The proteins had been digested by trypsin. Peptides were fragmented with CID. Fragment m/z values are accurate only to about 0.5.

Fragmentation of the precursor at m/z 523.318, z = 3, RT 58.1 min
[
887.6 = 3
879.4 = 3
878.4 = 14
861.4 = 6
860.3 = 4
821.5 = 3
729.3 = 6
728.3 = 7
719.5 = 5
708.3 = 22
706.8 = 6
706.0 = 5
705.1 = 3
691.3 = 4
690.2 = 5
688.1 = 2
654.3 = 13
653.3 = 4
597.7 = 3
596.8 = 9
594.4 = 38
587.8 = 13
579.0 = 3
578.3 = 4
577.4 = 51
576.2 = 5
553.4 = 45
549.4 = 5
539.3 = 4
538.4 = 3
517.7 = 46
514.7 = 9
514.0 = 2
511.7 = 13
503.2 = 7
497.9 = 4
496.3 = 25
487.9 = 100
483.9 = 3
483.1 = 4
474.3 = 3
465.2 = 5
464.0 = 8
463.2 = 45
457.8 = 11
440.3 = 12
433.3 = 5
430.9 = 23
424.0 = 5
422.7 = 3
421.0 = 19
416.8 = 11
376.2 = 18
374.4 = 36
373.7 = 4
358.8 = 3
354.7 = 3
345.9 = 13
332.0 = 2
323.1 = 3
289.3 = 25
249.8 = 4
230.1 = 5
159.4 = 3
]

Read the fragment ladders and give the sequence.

For precursor m/z 523.318 and charge 3+: neutral mass 1566.932 Da.

Beginning at water plus a proton (19.018), read the y ions from the C-terminus:
y1 376.2: +357.2 = K(+229.16)
y2 463.2: +87.0 = S
y3 594.4: +131.2 = M
y4 708.3: +113.9 = N
y5 821.5: +113.2 = L/I
y6 878.4: +56.9 = G
Subtracting the last y ion from MH+: 689.5 = a gap of unknown composition

With a proton (1.007) as the starting point, the b ladder from the N-terminus reads:
b2 440.3: +439.3 = a gap, perhaps L/I + P, after taking off the terminal +229.16
b3 577.4: +137.1 = H

Joining the ladders at b 577.4 and y 878.4: 113.1 = L/I

The steps fix [439.3 Da]HLGLNMSK(+229.16), where a mass stands for residues that they leave open. L = Leu or Ile.

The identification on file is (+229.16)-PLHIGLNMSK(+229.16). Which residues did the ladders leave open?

Gap 439.3 -> (+229.16)-PL (439.300)
The whole peptide comes to 1566.932 Da, against 1566.932 measured.

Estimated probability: 99%
Peak labels: 289.3 b3 2+, 345.9 b4 2+, 374.4 b5 2+, 376.2 y1, 430.9 b6 2+, 440.3 b2, 463.2 y2, 487.9 b7 2+, 496.3 y7 2+, 549.4 a3, 553.4 b8 2+, 577.4 b3, 578.3 b3 iso1, 587.8 b9-H2O 2+, 594.4 y3, 596.8 b9 2+, 708.3 y4, 821.5 y5, 861.4 y6-NH3, 878.4 y6, 879.4 y6 iso1